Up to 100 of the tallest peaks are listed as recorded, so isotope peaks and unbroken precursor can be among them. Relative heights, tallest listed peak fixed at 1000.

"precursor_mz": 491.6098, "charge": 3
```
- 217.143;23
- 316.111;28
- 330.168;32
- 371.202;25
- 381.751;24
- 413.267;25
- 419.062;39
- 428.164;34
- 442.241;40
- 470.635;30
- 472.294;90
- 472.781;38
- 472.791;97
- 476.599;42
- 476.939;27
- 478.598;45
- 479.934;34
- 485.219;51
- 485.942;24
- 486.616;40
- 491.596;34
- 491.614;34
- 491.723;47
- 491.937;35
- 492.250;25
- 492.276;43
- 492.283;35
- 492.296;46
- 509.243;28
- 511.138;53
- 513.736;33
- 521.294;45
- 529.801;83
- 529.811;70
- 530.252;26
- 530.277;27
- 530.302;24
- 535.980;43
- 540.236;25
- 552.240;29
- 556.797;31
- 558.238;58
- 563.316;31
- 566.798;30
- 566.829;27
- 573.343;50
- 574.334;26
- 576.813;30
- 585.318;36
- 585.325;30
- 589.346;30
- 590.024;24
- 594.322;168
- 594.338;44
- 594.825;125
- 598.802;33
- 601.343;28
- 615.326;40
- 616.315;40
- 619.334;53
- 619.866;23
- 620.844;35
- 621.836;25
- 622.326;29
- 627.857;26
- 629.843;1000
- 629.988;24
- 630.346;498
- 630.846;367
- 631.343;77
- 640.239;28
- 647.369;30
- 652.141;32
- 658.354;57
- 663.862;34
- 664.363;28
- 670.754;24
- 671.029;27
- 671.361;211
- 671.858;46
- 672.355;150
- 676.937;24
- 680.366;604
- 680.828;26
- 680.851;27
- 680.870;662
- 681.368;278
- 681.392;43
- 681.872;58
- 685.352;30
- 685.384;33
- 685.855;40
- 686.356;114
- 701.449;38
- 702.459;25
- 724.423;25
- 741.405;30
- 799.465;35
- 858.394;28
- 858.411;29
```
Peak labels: 573.343 (y5), 701.449 (y6 +K), 472.294 (y8++ +IE), 529.801 (y9++ +D), 594.322 (y10++ +E), 629.843 (y11++ +A), 680.366 (y12++ +T), 530.252 (b5), 663.862 (b12++), 521.294 (y9-NH3++), 585.318 (y10-H2O++), 620.844 (y11-H2O++), 671.361 (y12-H2O++), 619.334 (b11-H2O++), 485.942 (p-NH3+++), 594.825 (y10++ isotope), 630.346 (y11++ isotope), 630.846 (y11++ 2nd isotope), 631.343 (y11++ 3rd isotope), 664.363 (b12++ isotope), 671.858 (y12-H2O++ isotope), 680.870 (y12++ isotope), 681.368 (y12++ 2nd isotope), 681.872 (y12++ 3rd isotope), 702.459 (y6 isotope)
Candidate sequences:
#1 LTAEDIEKARQAK	99%
Elemental formula: C62H109N19O22
Bond coverage: 8 of 12
From protein: Atypical kinase COQ8A, mitochondrial (Coq8a, Q60936)
Position in protein: 170-182
Taxon: Mus musculus
Neutral mass: 1471.808 Da

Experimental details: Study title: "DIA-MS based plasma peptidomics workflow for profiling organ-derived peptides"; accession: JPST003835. Biological source: Mus musculus. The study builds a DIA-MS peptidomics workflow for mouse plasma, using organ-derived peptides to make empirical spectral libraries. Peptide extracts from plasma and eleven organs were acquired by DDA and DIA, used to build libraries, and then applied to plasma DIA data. Recorded for this sample: material: liver; extract: endogenous peptide extract. The analysis was done without digesting the sample with a protease. Note that the instrument was timsTOF HT.